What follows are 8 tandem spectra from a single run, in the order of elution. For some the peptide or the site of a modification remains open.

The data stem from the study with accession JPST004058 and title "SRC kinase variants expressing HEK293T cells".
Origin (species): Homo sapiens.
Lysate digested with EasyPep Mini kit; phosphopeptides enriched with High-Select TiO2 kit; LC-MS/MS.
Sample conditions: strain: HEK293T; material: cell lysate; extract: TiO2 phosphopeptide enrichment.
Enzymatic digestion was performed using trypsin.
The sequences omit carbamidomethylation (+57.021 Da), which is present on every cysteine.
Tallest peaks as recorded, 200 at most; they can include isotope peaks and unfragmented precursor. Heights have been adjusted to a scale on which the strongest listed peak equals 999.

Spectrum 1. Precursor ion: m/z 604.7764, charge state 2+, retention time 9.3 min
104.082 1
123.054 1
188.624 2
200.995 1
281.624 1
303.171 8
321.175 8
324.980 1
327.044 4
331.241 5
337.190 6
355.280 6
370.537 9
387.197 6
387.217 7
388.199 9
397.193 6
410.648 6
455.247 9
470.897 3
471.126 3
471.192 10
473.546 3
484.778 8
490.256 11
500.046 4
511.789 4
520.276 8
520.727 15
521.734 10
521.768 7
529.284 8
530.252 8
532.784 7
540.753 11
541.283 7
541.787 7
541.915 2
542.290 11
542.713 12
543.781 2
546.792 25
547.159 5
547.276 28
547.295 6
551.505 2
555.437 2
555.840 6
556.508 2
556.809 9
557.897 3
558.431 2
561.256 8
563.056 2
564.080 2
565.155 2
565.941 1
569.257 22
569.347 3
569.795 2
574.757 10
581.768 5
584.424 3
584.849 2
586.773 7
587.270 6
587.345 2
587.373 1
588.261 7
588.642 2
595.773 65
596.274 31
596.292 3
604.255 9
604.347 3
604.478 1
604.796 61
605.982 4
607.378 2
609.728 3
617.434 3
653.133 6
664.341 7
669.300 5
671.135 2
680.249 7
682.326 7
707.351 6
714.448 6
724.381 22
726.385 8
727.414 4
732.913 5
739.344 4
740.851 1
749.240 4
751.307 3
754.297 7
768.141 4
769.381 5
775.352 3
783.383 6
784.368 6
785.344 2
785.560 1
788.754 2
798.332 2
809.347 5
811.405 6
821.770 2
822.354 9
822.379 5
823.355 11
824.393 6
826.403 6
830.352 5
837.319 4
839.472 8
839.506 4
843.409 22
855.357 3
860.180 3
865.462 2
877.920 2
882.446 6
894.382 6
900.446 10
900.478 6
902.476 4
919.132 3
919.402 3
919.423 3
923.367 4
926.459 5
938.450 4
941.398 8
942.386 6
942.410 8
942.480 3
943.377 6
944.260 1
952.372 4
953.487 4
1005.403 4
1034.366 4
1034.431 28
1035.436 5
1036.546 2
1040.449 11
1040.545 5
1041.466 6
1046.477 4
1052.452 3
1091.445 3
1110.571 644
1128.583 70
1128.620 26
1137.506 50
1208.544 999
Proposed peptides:
1) APVSGSRS[+79.9663]PDR 0.65
2) APVSGS[+79.9663]RSPDR 0.10
3) APVS[+79.9663]GSRSPDR 0.10
Labelled peaks (top candidate):
p+: 1208.54
p-H2O++: 595.77
y10+: 1137.51
p-H2O++ 13C: 596.27
b10+: 1034.43
y10++: 569.26
y8-H3PO4+: 843.41
b8-H3PO4+: 724.38
y9++: 520.73
y9+: 1040.45
y8++: 471.19
b8+: 822.35
y8+: 941.40
y10-H3PO4++: 520.28
y3+: 387.20
b4-H2O+: 337.19
b10+ 13C: 1035.44
y8-H2O+: 923.37
y7-NH3+: 837.32
b9+: 919.40
y9-H3PO4+: 942.48

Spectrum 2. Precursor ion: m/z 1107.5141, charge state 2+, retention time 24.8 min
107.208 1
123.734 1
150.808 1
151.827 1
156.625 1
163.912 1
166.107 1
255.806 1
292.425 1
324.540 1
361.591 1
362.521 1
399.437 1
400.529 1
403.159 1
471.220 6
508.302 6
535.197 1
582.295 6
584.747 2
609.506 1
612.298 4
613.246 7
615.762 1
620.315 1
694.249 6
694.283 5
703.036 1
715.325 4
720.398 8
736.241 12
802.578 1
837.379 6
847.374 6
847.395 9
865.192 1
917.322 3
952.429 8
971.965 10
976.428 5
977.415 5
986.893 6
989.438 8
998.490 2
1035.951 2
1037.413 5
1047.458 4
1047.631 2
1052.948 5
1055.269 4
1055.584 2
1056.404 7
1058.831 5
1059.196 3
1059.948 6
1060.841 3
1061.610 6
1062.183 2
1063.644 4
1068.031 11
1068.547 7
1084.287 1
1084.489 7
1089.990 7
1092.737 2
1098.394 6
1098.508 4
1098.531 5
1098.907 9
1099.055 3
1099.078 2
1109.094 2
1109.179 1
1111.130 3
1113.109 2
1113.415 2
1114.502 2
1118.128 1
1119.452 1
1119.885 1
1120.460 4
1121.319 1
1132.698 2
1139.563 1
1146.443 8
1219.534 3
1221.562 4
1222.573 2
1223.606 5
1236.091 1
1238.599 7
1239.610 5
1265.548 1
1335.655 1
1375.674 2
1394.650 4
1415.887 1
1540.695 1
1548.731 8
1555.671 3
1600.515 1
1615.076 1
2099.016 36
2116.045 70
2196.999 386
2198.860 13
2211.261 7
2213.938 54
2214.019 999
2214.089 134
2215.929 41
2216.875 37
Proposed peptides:
1) QVAGDAPVEQATAETAS[+79.9663]PVHR 0.50
2) QVAGDAPVEQATAET[+79.9663]ASPVHR 0.05
3) none of these 0.45
Labelled peaks (top candidate):
p+: 2214.02
b13+: 1238.60
y4+: 508.30
y7+: 847.37
b5+: 471.22
y8+: 976.43
b13+ 13C: 1239.61
y9+: 1047.46
p-H2O++: 1098.51
b13-NH3+: 1221.56
y11+: 1219.53
b13-NH3+ 13C: 1222.57

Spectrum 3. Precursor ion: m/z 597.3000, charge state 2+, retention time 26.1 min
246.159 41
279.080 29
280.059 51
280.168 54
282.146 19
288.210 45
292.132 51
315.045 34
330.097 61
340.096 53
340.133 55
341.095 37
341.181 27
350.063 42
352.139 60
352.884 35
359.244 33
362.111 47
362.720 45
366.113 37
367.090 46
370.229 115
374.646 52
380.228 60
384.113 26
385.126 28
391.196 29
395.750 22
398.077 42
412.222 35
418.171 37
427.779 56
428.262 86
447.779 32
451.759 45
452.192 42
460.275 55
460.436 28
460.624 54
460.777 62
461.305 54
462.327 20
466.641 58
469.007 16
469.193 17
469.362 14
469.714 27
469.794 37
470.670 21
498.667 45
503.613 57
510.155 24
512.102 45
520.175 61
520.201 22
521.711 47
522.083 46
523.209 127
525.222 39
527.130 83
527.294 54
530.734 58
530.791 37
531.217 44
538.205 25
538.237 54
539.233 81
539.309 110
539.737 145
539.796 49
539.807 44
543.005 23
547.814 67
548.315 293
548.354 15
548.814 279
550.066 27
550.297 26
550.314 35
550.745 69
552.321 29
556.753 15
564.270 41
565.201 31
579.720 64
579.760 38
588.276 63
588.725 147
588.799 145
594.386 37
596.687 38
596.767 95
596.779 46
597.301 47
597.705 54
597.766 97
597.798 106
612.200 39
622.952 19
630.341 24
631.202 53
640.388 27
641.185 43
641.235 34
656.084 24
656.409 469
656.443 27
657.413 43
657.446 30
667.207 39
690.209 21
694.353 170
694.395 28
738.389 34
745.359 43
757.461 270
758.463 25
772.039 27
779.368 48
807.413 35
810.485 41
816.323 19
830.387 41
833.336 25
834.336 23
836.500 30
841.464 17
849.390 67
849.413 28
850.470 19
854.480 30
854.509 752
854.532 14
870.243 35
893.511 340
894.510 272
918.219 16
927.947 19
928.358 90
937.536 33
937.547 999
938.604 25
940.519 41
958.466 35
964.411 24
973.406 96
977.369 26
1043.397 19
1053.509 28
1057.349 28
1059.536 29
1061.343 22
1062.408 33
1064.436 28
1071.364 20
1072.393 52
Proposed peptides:
1) SAT[+79.9663]PTPTVIAR 0.65
2) S[+79.9663]ATPTPTVIAR 0.35
Labelled peaks (top candidate):
y9-H3PO4+: 937.55
y8+: 854.51
y6+: 656.41
p-H3PO4++: 548.32
p-H3PO4++ 13C: 548.81
y7+: 757.46
p-NH3++: 588.80
y7-H2O++: 370.23
b5-H2O+: 520.18
b3+: 340.10
p++: 597.30
y6+ 13C: 657.41
y2+: 246.16
y3+: 359.24
y8-H2O+: 836.50
b5+: 538.21
y7+ 13C: 758.46
b9-H3PO4+: 850.47

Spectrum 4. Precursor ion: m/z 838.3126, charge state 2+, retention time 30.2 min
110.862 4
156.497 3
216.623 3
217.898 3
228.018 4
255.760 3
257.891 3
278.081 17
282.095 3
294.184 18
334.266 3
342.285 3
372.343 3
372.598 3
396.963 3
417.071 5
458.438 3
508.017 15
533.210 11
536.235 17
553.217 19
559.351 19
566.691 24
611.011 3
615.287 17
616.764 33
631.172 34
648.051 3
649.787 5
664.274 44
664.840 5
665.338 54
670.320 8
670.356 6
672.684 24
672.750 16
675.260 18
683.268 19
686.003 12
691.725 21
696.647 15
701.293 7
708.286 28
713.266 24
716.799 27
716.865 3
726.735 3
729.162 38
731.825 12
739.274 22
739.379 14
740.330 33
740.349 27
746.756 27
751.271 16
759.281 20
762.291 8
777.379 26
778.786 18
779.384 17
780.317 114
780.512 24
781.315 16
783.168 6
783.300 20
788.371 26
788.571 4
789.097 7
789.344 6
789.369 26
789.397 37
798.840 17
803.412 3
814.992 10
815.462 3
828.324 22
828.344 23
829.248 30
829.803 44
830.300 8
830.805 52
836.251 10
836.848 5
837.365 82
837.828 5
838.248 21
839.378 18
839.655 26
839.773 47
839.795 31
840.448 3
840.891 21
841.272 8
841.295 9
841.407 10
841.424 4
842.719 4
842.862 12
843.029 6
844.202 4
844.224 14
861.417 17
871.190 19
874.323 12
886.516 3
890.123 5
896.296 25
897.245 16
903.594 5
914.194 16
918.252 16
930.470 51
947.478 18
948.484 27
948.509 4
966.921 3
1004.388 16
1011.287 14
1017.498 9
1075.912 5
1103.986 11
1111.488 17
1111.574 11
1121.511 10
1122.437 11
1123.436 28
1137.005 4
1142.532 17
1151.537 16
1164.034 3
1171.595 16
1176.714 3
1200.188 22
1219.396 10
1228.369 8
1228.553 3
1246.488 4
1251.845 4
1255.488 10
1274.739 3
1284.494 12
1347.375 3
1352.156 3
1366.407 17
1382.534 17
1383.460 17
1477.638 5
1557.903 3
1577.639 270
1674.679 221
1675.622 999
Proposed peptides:
1) YSS[+79.9663]SGS[+79.9663]PANSFHFK 0.35
2) YSSS[+79.9663]GS[+79.9663]PANSFHFK 0.30
3) YSS[+79.9663]S[+79.9663]GSPANSFHFK 0.15
4) Y[+79.9663]SSSGS[+79.9663]PANSFHFK 0.05
5) none of these 0.15
Labelled peaks (top candidate):
p+: 1675.62
y5+: 665.34
p-NH3++: 829.80
y12-H3PO4++: 664.27
b6+: 729.16
b6-H3PO4+: 631.17
y12++: 713.27
b12++: 691.73
y2+: 294.18
y8+: 947.48
y6+: 779.38
b8+: 897.25
b9+: 1011.29
b12-H3PO4+: 1284.49
b11-NH3+: 1228.37
p-NH3++ 13C: 830.30

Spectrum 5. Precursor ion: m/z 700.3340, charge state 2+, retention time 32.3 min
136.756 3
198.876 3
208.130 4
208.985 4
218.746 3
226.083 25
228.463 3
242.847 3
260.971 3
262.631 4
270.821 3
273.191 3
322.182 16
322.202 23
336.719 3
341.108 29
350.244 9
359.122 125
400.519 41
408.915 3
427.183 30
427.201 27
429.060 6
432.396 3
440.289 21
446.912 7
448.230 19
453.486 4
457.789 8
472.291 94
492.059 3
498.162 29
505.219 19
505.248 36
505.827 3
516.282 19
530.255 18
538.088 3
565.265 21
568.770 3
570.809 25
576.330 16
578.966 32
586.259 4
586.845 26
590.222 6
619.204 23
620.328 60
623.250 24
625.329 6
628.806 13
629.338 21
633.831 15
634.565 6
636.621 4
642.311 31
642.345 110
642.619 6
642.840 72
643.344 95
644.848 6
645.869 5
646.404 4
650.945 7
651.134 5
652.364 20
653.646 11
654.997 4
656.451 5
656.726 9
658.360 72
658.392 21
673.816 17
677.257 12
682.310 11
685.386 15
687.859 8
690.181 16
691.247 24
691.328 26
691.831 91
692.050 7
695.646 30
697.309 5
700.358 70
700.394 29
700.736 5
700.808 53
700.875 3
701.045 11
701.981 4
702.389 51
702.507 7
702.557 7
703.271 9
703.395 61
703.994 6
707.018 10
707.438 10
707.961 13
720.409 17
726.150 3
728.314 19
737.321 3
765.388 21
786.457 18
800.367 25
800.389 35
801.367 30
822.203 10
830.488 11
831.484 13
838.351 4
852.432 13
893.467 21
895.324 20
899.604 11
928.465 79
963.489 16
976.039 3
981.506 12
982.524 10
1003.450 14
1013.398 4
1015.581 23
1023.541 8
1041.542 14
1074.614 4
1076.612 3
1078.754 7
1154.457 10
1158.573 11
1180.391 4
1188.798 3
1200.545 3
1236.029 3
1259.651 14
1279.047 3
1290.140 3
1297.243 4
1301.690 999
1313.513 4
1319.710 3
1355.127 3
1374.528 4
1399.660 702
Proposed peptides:
1) ENDIKPLTS[+79.9663]FR 0.45
2) ENDIKPLT[+79.9663]SFR 0.40
Labelled peaks (top candidate):
p+: 1399.66
b3+: 359.12
y8-H3PO4++: 472.29
p-NH3++: 691.83
y7+: 928.47
y6-H3PO4+: 702.39
b3-H2O+: 341.11
p-H2O++: 691.33
y6+: 800.37
b2-H2O+: 226.08
b8-H2O+: 893.47
y2+: 322.18
y8+: 1041.54
y7-H3PO4+: 830.49
y8-H2O+: 1023.54
y4+: 590.22

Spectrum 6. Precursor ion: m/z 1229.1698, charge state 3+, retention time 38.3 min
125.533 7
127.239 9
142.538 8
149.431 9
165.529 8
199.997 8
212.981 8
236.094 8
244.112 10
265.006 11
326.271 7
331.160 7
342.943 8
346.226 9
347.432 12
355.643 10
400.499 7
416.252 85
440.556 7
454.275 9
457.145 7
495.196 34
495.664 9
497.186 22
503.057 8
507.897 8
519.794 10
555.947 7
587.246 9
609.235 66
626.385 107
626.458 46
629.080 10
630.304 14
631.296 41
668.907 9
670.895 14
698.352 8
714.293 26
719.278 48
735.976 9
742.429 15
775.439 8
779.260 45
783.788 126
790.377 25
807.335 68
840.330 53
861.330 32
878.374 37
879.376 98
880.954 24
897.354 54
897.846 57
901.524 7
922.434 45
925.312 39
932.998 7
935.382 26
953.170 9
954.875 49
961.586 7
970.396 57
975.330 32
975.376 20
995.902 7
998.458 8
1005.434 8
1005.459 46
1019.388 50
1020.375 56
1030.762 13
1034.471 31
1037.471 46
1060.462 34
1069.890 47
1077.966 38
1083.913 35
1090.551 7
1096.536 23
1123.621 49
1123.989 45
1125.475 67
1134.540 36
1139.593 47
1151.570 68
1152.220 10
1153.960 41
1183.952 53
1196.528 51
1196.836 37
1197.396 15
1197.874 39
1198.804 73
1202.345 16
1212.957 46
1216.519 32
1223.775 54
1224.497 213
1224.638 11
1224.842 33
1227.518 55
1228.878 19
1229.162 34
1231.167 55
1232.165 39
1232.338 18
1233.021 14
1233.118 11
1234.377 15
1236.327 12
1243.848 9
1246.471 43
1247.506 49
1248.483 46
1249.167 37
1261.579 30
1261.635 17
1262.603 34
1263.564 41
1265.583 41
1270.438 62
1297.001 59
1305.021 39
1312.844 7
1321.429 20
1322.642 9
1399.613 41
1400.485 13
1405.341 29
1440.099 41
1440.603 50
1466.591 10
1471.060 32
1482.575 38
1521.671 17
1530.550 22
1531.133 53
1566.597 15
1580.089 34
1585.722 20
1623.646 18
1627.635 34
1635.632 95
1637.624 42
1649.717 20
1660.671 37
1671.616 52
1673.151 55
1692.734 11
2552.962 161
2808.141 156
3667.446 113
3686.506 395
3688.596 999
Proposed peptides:
1) YMAENPTAGVVQEEEEDNLEY[+79.9663]DS[+79.9663]DGNPIAPTK 0.99
Labelled peaks:
y21+: 2552.96
y24+: 2808.14
y13++: 783.79
y6+: 626.39
y4+: 416.25
b7+: 807.34
b5+: 609.24
y17-H3PO4++: 970.40
y15++: 897.35
y14++: 840.33
p-H3PO4+++: 1196.53
y17++: 1019.39
y25++ 13C: 1440.60
y16++: 954.88
y12++: 719.28
y20++: 1212.96
y25++: 1440.10
b8+: 878.37
y29++: 1660.67
y18++: 1083.91
p+++: 1229.16
b4+: 495.20
b8-NH3+: 861.33
b10+: 1034.47
b12+: 1261.58
b9+: 935.38
y11-H3PO4+: 1096.54
y13+: 1566.60

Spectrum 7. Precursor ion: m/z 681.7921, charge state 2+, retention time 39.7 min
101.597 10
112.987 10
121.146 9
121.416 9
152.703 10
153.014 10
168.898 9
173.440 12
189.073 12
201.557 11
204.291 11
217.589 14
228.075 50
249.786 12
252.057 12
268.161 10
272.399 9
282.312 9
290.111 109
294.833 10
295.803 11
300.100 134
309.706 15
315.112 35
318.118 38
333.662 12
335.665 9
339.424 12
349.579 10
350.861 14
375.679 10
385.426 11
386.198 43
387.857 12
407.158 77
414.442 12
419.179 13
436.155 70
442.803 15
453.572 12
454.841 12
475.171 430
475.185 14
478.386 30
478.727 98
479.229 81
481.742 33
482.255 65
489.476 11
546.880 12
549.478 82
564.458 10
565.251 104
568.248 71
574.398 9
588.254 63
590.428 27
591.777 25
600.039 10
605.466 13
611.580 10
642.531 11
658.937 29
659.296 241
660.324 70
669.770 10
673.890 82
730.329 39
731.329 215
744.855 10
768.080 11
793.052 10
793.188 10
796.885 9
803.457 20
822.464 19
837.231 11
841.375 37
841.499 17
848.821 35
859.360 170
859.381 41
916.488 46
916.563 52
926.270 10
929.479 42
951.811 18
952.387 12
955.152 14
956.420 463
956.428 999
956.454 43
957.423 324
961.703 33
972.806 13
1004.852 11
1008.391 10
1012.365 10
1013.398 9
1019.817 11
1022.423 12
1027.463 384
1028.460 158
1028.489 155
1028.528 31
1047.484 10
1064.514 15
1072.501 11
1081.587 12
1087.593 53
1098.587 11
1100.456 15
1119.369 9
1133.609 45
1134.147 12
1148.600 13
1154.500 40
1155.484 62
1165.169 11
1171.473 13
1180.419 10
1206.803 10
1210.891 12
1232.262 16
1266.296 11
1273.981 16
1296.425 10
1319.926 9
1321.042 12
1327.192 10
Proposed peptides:
1) YVLCASDFVCE 0.60
2) none of these 0.40
Labelled peaks:
b8+: 956.42
b8+ 13C: 957.42
y3+: 407.16
y9+: 1100.46

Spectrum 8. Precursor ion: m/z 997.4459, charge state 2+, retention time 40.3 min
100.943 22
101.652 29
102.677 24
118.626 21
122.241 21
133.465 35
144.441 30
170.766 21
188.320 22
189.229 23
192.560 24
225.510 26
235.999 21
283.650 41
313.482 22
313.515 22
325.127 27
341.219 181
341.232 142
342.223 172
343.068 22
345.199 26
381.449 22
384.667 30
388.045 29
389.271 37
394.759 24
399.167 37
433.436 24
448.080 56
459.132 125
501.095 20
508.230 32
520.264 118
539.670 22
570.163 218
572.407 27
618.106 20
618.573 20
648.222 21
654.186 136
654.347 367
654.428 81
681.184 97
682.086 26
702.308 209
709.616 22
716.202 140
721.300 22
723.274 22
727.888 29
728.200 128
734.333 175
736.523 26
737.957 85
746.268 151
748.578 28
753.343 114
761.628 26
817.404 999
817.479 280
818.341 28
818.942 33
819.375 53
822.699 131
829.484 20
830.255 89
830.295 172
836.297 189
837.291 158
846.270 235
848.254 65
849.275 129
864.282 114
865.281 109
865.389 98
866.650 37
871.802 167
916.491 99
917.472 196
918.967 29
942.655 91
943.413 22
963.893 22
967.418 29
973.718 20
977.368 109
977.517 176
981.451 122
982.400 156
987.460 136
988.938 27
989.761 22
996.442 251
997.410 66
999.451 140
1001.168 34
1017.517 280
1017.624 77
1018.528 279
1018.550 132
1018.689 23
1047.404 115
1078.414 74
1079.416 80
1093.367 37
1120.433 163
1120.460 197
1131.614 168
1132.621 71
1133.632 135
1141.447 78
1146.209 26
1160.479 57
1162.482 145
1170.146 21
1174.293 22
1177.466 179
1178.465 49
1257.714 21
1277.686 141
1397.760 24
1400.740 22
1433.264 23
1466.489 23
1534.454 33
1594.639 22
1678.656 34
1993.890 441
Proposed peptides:
1) Y[+79.9663]NTEEFITVYPTDPPK 0.99
Labelled peaks:
y7+: 817.40
p+: 1993.89
y6+: 654.35
y9+: 1017.52
y9+ 13C: 1018.53
b6-H2O+: 846.27
b4-H2O+: 570.16
y3+: 341.22
b9+: 1177.47
y11+: 1277.69
b3+: 459.13
b6+: 864.28
b6+ 13C: 865.28
b7+: 977.37
y8+: 916.49
b8+ 13C: 1079.42
b8+: 1078.41
b9-NH3+: 1160.48
b9+ 13C: 1178.47
p-NH3++: 988.94